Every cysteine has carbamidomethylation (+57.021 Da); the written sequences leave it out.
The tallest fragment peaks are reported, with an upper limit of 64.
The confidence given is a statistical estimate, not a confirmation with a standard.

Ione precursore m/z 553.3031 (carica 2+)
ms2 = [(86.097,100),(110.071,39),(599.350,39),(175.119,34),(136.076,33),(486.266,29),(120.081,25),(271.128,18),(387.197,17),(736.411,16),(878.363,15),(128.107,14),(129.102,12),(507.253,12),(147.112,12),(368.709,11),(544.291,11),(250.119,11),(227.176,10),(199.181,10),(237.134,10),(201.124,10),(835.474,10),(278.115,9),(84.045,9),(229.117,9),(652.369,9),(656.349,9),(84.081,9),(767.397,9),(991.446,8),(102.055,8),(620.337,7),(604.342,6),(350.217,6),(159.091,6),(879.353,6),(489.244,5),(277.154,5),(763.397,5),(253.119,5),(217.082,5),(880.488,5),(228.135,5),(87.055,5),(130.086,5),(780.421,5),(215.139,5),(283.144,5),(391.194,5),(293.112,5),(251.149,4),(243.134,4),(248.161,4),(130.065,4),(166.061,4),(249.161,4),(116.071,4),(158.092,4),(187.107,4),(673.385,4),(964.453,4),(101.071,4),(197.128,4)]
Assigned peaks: 175.12 -> y1 | 387.20 -> y3 | 486.27 -> y4 | 599.35 -> y5 | 736.41 -> y6 | 368.71 -> y6^2 | 835.47 -> y7 | 271.13 -> b2 | 507.25 -> b4 | 620.34 -> b5 | 158.09 -> y1-NH3 | 253.12 -> b2-H2O | 489.24 -> b4-H2O | 128.11 -> a1 | 243.13 -> a2 | 544.29 -> prec-H2O^2 | 197.13 -> internal-VP | 237.13 -> internal-VH | 251.15 -> internal-HL | 350.22 -> internal-VHL | 86.10 -> L/I immonium | 110.07 -> H immonium
Candidates, best first:
1. [+42.0106]-IDVHLVPDR (85%)
2. something unlisted (15%)
Modifications: acetylation on the N-terminus
Formula: C49H80N14O15
Precursor mass error: -1.0 ppm
Explained intensity: 55%
Bonds covered: 6 of 8
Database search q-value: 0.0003
Observed mass: 1104.592 Da

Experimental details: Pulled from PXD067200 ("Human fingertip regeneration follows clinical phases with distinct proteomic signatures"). The sample was taken from Homo sapiens. Recorded for this sample: material: wound fluid; clinical group: fingertip amputation wound; treatment: silicone finger cap. The protease here was trypsin. Acquired on Q Exactive HF.